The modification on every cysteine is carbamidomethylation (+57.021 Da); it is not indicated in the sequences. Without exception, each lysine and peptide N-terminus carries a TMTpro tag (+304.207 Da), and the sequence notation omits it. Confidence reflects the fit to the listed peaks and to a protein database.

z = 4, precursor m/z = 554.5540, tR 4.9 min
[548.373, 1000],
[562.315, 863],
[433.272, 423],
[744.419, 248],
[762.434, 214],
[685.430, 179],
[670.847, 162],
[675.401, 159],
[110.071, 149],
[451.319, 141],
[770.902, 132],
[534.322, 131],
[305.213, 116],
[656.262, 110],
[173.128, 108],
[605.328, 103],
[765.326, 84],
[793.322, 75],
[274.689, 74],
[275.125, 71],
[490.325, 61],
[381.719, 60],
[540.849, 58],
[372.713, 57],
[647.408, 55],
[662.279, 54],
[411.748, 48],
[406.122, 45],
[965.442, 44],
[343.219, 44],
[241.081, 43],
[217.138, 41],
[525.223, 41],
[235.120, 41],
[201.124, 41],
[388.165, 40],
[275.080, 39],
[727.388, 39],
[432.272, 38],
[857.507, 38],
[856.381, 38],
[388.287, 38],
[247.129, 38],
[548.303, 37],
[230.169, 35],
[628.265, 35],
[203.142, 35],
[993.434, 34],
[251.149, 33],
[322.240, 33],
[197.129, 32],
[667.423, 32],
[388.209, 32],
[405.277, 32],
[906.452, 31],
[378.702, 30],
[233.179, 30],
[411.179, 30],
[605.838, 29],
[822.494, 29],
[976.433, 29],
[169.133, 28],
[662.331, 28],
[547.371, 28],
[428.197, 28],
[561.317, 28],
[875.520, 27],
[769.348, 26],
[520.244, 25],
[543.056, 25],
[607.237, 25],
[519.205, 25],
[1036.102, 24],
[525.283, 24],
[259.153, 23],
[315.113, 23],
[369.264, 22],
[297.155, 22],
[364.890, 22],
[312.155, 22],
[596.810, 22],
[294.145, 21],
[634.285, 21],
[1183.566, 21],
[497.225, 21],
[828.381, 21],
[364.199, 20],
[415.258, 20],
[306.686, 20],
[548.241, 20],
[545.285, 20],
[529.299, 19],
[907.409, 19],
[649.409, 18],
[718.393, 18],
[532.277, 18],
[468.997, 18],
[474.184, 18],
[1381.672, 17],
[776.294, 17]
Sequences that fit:
1. QEISIMNCLHHPK - confident
PTMs: only the fixed ones
Molecular formula: C84[13C]14H161N23[15N]4O26S2
Theoretical neutral mass: 2214.1899 Da
Mass error: -1.3 ppm
Share of listed intensity explained: 73%
Bonds covered: 11 of 12
Taxon: Homo sapiens
Marked peaks: 548.373: y2, 562.315: b2, 433.272: b1, 744.419: b4-H2O, 762.434: b4, 685.430: y3, 670.847: y8^2, 675.401: b3, 110.071: immonium H, 451.319: y1, 770.902: y10^2, 534.322: a2, 305.213: whole tag, 173.128: internal-IS-CO, 605.328: y7^2, 274.689: y2^2, 275.125: internal-HH, 647.408: a3, 411.748: y4^2, 406.122: internal-MNC, 343.219: y3^2, 525.223: internal-NCLH, 235.120: internal-HP, 201.124: internal-IS, 388.165: internal-NCL, 275.080: internal-NC, 727.388: y9^2, 857.507: b5-H2O, 247.129: internal-HH-CO, 548.303: y6^2, 251.149: internal-LH, 667.423: y3-H2O, 388.209: internal-LHH, 405.277: a1, 411.179: internal-CLH, 822.494: y4, 662.331: y8-NH3^2, 875.520: b5, 519.205: internal-IMNC, 596.810: y7-NH3^2, 548.241: internal-CLHH, 545.285: b2-NH3

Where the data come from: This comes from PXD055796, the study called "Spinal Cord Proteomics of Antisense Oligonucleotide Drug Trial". The sample was taken from Homo sapiens. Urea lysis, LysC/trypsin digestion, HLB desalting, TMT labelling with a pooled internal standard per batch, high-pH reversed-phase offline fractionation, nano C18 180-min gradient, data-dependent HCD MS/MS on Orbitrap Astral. Sample details: run type: fraction series; material: spinal cord tissue; extract: high-pH reversed-phase peptide fraction; fraction: 06. The protease here was trypsin. The measurements used Orbitrap Astral as the mass spectrometer and HCD for fragmentation.